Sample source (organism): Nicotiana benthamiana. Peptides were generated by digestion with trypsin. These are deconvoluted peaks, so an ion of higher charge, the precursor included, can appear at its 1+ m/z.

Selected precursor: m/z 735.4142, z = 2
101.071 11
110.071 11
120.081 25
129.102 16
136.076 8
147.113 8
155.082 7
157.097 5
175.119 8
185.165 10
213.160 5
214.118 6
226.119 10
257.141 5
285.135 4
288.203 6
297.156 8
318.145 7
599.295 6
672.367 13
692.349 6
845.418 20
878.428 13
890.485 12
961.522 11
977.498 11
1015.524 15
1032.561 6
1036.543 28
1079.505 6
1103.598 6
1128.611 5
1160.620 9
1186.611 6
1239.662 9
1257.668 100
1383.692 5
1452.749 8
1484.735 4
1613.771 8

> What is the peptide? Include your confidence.
1. IVPGAAATEIELASK [high]

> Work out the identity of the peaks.
129.102 y1-H2O, 147.113 y1, 155.082 int PG, 185.165 a2, 213.160 b2, 214.118 int AAA, 226.119 int PGA, 297.156 int PGAA, 890.485 y8, 961.522 y9, 1015.524 y10-NH3, 1032.561 y10, 1103.598 y11, 1160.620 y12, 1239.662 y13-H2O, 1257.668 y13